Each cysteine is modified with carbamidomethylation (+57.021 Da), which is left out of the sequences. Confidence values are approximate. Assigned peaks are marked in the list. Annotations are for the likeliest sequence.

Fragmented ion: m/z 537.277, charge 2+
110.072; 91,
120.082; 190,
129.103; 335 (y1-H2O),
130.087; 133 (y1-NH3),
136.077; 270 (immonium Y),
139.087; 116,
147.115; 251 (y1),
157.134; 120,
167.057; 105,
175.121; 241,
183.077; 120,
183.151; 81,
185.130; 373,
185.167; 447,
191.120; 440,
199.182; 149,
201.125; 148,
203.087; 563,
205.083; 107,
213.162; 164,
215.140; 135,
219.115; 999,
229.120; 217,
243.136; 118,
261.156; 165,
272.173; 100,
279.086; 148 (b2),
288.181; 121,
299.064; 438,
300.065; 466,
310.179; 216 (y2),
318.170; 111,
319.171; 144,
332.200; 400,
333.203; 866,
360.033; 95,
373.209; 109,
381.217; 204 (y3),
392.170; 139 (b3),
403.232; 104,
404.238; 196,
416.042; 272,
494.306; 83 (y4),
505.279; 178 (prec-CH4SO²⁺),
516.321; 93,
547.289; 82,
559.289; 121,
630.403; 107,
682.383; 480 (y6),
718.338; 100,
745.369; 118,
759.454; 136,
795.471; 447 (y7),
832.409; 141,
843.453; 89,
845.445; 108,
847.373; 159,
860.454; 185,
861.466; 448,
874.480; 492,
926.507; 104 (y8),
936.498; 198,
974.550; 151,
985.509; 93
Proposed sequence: M[Oxidation]MLSTIAYK
Confidence in the match: 90%
Also possible: MM[Oxidation]LSTIAYK, probability 10%
Theoretical neutral mass: 1072.5297 Da
Cleavages seen: 7 of 8
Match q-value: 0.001
Precursor neutral mass: 1072.539 Da
Order taken from the database: S4-T5

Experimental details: Proteins were subjected to digestion with trypsin. The fragmentation method was HCD, and the measurements were made on Orbitrap Fusion Lumos.